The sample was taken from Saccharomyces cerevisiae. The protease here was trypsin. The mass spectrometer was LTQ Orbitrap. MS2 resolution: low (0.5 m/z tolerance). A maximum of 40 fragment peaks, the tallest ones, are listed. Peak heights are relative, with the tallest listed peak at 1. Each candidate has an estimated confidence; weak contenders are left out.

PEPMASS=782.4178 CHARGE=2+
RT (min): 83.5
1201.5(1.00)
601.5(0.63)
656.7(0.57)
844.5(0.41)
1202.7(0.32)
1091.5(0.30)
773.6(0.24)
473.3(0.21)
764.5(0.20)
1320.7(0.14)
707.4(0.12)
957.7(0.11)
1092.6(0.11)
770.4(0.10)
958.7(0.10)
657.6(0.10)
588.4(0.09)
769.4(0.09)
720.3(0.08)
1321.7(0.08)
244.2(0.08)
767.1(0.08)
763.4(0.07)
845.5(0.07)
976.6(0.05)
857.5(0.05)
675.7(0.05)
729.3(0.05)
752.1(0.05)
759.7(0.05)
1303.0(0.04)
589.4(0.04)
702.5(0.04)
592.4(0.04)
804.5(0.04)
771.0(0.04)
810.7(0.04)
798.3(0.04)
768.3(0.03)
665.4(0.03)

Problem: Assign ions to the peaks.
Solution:
y6+: 707.4
y7+: 844.5
y8+: 957.7
y10+: 1201.5
y10++: 601.5
y11++: 665.4
b6+: 720.3
b7+: 857.5
y10-H2O++: 592.4
b6-H2O+: 702.5
p-H2O++: 773.6
y7+ isotope: 845.5

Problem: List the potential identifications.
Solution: SFQPFIHLDTQPK(+6.02) (prob. 98%)

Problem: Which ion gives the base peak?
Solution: The annotation at m/z 1201.5 is y10+, which stands for the last 10 residues (PFIHLDTQPK), charge 1+.